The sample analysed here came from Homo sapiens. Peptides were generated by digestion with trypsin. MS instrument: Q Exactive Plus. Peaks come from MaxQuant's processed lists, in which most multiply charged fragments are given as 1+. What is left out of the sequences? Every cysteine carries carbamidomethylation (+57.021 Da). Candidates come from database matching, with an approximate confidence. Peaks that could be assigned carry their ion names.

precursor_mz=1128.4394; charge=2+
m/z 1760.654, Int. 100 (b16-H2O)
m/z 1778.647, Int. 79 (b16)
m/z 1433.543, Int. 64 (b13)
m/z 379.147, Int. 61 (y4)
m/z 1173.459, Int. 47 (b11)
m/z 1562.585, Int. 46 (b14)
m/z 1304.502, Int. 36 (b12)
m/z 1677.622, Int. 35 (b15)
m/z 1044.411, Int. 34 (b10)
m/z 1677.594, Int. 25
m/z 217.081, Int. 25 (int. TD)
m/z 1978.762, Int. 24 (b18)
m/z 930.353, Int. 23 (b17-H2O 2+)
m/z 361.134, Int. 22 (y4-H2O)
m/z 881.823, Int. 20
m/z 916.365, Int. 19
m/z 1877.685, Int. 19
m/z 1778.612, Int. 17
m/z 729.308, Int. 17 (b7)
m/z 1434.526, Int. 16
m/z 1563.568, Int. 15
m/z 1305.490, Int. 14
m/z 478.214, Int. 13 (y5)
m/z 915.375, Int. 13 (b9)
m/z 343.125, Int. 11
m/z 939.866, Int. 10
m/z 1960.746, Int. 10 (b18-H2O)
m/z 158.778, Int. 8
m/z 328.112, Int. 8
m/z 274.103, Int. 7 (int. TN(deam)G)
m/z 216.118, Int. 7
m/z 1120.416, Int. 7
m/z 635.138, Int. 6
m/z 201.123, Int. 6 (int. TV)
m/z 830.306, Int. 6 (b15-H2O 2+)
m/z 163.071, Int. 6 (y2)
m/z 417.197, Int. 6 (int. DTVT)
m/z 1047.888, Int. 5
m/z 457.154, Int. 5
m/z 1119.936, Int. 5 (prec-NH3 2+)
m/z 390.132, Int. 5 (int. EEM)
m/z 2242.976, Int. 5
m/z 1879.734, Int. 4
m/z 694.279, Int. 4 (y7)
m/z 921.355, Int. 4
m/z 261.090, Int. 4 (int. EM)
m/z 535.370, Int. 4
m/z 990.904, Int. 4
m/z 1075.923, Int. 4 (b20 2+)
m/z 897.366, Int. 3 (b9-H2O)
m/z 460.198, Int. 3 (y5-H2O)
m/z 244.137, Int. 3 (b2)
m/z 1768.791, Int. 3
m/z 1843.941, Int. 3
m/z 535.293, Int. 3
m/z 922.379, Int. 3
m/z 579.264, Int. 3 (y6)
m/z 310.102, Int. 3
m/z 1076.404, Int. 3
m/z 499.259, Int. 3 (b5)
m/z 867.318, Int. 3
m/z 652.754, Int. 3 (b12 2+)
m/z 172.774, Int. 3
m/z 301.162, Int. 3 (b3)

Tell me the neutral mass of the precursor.
M = (m/z − 1.00728) × 2 = 2254.864 Da.

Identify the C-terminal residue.
Residue: serine (S).

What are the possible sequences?
RSGPTDDGEEEMEEDTVTN(deam)GS
Confidence in the match: 98%
Alternatives: none close

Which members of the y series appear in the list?
y2, y4, y5, y6 and y7.